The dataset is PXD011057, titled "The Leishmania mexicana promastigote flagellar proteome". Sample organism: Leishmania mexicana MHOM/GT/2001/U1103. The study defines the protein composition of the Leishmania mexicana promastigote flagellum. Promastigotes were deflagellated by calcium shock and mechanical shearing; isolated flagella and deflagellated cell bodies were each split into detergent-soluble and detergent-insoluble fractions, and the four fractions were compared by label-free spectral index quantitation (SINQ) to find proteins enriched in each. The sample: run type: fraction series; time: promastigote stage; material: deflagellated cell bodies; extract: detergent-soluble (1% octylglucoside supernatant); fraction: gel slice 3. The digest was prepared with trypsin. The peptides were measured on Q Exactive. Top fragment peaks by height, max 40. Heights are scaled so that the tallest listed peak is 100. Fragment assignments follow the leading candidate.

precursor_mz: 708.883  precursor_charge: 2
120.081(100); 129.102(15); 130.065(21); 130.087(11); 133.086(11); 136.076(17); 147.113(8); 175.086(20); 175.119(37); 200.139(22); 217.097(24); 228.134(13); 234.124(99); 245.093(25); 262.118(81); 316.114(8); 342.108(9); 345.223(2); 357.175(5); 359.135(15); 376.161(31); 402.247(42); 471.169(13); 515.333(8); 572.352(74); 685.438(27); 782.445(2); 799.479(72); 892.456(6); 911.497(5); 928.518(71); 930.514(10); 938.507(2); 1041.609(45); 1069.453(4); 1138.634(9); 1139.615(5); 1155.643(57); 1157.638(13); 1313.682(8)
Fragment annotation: 120.081: Imm-F, 175.119: y1, 200.139: int(NL-CO), 228.134: int(NL), 234.124: a2, 245.093: b2-NH3, 262.118: b2, 345.223: y3, 357.175: int(NLE), 359.135: b3-NH3, 376.161: b3, 402.247: y4, 515.333: y5, 572.352: y6, 685.438: y7, 782.445: y8-NH3, 799.479: y8, 911.497: y9-NH3, 928.518: y9, 1041.609: y10, 1138.634: y11-NH3, 1155.643: y11
Ranked matches:
- NFNLENLGIGGLR [very strong, 99%]
Explained intensity: 81%; Source protein: Vesicle-fusing ATPase (LMXM_20_0810, E9AUL9); Location: 211-223; Species: Leishmania mexicana; Measured neutral mass: 1415.751 Da; Order not fixed by the main ion series: N1-F2, G11-L12